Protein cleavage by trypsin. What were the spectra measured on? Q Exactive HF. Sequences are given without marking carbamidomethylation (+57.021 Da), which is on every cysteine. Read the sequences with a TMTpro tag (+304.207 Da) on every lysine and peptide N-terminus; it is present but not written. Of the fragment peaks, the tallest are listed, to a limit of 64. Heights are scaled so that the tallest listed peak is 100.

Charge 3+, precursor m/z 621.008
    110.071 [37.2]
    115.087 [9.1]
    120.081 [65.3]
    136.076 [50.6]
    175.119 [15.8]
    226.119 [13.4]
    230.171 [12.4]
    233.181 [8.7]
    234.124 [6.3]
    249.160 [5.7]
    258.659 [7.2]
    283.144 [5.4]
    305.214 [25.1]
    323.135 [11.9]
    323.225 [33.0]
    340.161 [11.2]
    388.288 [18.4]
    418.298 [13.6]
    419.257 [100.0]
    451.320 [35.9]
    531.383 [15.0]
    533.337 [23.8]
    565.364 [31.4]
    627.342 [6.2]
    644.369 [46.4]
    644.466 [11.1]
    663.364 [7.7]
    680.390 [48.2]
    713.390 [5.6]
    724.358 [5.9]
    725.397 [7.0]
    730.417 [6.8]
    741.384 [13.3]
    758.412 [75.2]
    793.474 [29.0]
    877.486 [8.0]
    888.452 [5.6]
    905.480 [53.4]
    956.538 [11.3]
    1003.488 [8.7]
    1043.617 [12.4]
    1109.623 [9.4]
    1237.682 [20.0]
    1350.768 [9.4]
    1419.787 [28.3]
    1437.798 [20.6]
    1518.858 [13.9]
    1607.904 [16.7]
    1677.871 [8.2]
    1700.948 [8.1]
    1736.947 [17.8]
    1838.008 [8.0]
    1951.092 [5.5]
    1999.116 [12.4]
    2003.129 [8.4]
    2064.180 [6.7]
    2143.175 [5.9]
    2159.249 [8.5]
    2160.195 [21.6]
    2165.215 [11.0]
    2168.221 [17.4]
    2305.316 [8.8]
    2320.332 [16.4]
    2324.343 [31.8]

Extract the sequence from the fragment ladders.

A neutral mass of 1860.002 Da follows from the precursor at m/z 621.008 with charge 3+.

Starting from water plus a proton (19.018), the y series reads from the C-terminus:
y1 451.320: +432.302 = K(+304.21)
y2 565.364: +114.044 = N
y3 680.390: +115.026 = D
y4 793.474: +113.084 = L/I
y5 956.538: +163.064 = Y
MH+ exceeds the last y ion by 904.47, corresponding to a gap (residues unknown)

From a start of one proton (1.007), the b ions read from the N-terminal end:
b1 419.257: +418.250 = N with the terminal +304.21
b3 644.369: +225.112 = a mass that would fit P + Q
b4 758.412: +114.043 = N
b5 905.480: +147.068 = F

Putting the steps together: N[gap 225.112]NFYLDNK. This is not a full sequence. Read L as L or I.

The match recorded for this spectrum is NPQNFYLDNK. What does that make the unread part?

Gap 225.112 -> PQ (225.111)
Whole peptide: calculated 1860.003 Da, measured 1860.002.

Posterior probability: 0.99
Assigned peaks:
419.257 → b1+
758.412 → b4+
120.081 → imm(F)
905.480 → b5+
136.076 → imm(Y)
680.390 → y3+
644.369 → b3+
451.320 → y1+
565.364 → y2+
793.474 → y4+
305.214 → tag ion
226.119 → PQ internal
741.384 → b4-NH3+
956.538 → y5+
340.161 → PQN internal
877.486 → a5+
663.364 → y3-NH3+
730.417 → a4+
627.342 → b3-NH3+
888.452 → b5-NH3+